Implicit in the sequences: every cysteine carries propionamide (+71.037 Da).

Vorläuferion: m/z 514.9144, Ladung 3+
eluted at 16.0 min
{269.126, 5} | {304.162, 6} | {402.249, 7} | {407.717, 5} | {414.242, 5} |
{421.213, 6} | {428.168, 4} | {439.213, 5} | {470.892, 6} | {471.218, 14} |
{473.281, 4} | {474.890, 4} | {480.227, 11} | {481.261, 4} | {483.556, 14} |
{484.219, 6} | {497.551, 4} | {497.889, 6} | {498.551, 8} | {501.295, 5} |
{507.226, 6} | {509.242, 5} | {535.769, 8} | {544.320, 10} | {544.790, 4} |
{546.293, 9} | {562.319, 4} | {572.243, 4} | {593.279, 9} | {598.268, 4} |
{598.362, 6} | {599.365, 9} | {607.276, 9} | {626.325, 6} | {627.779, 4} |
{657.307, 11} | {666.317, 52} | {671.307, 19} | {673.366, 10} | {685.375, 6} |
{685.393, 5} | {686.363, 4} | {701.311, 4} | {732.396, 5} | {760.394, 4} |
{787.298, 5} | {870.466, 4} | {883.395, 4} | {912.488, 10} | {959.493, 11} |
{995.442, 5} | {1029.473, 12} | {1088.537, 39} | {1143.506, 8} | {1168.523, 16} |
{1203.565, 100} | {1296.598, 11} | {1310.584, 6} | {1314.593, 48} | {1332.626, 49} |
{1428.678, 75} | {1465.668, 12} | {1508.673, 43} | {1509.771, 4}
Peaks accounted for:
* 304.16 = y_2
* 509.24 = precursor-NH3^3
* 535.77 = y_8-H2O^2
* 546.29 = y_4
* 593.28 = y_9-H2O^2
* 657.31 = y_10-H2O^2
* 666.32 = y_10^2
* 959.49 = y_7
* 1088.54 = y_8
* 1203.57 = y_9
* 1314.59 = y_10-NH3
* 1428.68 = y_11
Likeliest peptide: NPQDEQERIEER (prob. 99%)
Matched intensity: 46%
Cleavages seen: 7 of 11
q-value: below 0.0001
Measured neutral mass: 1541.721 Da
Residues the ladder does not order: Q6-R8, I9-E10, E11-R12

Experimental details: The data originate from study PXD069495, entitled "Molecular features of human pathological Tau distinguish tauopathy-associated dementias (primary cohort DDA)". The sample is from Homo sapiens. Conditions of this sample: material: cerebral cortex; clinical group: Alzheimer disease; extract: sarkosyl-insoluble fraction. The enzyme used for digestion was trypsin. These spectra were measured on timsTOF Pro.